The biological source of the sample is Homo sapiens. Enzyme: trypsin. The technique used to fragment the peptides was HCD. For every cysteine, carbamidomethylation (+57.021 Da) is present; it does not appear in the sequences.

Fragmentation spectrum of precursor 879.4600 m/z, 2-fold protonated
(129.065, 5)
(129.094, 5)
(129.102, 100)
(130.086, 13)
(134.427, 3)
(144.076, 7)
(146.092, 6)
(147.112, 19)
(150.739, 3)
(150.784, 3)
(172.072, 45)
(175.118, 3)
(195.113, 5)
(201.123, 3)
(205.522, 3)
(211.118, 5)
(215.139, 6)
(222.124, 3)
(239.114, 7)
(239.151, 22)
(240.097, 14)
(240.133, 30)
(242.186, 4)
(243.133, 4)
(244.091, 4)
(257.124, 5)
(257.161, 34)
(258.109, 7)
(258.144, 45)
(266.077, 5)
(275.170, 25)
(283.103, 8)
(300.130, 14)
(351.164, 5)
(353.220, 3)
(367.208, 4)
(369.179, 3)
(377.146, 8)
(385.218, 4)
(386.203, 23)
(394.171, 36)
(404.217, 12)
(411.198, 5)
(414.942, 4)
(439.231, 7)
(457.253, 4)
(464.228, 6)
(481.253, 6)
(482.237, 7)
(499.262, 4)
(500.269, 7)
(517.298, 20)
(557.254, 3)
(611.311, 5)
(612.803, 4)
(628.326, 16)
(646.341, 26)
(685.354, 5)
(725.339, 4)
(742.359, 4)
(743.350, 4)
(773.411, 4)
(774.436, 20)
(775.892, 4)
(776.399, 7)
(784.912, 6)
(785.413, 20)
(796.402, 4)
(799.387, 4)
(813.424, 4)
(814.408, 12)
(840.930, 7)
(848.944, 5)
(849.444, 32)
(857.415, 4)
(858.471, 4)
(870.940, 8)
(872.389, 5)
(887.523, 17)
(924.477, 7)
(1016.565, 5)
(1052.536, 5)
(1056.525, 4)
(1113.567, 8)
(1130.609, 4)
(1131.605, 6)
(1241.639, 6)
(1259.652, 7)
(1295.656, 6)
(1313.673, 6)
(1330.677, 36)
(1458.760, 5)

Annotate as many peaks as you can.
| m/z | ion |
|---|---|
| 147.11 | y1 |
| 275.17 | y2 |
| 404.22 | y3 |
| 517.30 | y4 |
| 646.34 | y5 |
| 774.44 | y6 |
| 887.52 | y7 |
| 1016.57 | y8 |
| 1130.61 | y9 |
| 1259.65 | y10 |
| 1330.68 | y11 |
| 1458.76 | y12 |
| 172.07 | b1 |
| 300.13 | b2 |
| 499.26 | b4 |
| 742.36 | b6 |
| 129.10 | y1-H2O |
| 130.09 | y1-NH3 |
| 257.16 | y2-H2O |
| 258.14 | y2-NH3 |
| 386.20 | y3-H2O |
| 500.27 | y4-NH3 |
| 628.33 | y5-H2O |
| 1113.57 | y9-NH3 |
| 1241.64 | y10-H2O |
| 1313.67 | y11-NH3 |
| 784.91 | y13-H2O^2 |
| 785.41 | y13-NH3^2 |
| 283.10 | b2-NH3 |
| 411.20 | b3-NH3 |
| 481.25 | b4-H2O |
| 482.24 | b4-NH3 |
| 612.80 | b10-NH3^2 |
| 144.08 | a1 |
| 870.94 | p-NH3^2 |
| 215.14 | internal EL-CO |
| 240.10 | internal EQ-H2O |
| 242.19 | internal LK |
| 243.13 | internal EL |
| 244.09 | internal EN |
| 258.11 | internal EQ |
| 1131.61 | y9 iso1 |

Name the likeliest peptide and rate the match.
[Carbamyl]-QQKAENELKELEQK
Confidence in the match: fairly high, 90%

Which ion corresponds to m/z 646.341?
Identity of m/z 646.341: y5 - the last 5 residues (ELEQK), charge 1+.